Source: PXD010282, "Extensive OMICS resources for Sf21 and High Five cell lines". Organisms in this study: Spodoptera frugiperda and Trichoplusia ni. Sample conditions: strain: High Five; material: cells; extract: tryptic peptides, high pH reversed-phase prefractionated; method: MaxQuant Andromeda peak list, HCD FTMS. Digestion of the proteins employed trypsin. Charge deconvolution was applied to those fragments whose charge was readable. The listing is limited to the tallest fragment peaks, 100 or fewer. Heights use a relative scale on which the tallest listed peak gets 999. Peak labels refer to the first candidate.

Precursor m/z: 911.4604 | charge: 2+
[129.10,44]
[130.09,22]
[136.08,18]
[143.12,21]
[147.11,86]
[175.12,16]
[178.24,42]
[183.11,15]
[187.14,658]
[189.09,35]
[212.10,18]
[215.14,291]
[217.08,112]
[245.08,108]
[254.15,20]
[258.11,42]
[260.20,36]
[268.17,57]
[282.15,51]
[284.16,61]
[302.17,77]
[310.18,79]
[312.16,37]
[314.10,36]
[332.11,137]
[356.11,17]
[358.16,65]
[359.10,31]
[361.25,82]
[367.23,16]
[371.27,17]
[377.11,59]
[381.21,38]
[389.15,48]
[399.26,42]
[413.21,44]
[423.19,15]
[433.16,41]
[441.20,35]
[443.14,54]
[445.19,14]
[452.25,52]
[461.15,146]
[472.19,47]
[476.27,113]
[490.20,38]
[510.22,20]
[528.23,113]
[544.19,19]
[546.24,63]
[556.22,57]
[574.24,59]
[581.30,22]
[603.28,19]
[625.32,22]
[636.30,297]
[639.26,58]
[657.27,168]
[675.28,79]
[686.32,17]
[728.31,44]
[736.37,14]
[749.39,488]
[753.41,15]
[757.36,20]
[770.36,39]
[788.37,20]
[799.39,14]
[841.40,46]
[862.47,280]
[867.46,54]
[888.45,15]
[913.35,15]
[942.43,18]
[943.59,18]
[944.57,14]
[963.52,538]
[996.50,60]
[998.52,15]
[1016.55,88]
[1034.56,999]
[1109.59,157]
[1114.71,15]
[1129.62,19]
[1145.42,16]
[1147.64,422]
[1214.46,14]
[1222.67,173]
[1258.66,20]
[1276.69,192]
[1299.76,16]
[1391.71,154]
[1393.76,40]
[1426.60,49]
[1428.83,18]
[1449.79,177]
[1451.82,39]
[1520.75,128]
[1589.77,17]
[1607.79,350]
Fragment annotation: 129.10 [y1-H2O+]; 130.09 [y1-NH3+]; 147.11 [y1+]; 187.14 [a2+]; 189.09 [int. SE-CO]; 215.14 [b2+]; 217.08 [int. SE]; 245.08 [int. ED]; 260.20 [y2+]; 284.16 [b3-H2O+]; 302.17 [b3+]; 314.10 [int. SED-H2O]; 332.11 [int. SED]; 358.16 [int. DEI]; 359.10 [int. C[+57.0215]DT-H2O]; 361.25 [y3+]; 377.11 [int. C[+57.0215]DT]; 389.15 [int. LC[+57.0215]D]; 399.26 [int. IATI]; 413.21 [b4-H2O+]; 445.19 [int. LSED]; 461.15 [int. SEDE]; 476.27 [y4+]; 490.20 [int. LC[+57.0215]DT]; 528.23 [b5-H2O+]; 546.24 [b5+]; 636.30 [y5+]; 657.27 [b6-H2O+]; 675.28 [b6+]; 749.39 [y6+]; 770.36 [b7-H2O+]; 788.37 [b7+]; 841.40 [b8-H2O+]; 862.47 [y7+]; 942.43 [b9-H2O+]; 963.52 [y8+]; 1016.55 [y9-H2O+]; 1034.56 [y9+]; 1129.62 [y10-H2O+]; 1147.64 [y10+]; 1258.66 [y11-H2O+]; 1276.69 [y11+]; 1391.71 [y12+]; 1520.75 [y13+]; 1589.77 [y14-H2O+]; 1607.79 [y14+]
Peptide: TLSEDEIATILC[+57.0215]DTLK
Probability correct: 99%
Modified residues: carbamidomethylation on C12
Chemical formula: C77H132N18O30S
Calculated monoisotopic mass: 1820.9077 Da
Error: -0.8 ppm
Intensity explained: 77%
Bond coverage: 14 of 15
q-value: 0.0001
Residues whose order the peaks leave open: T1-L2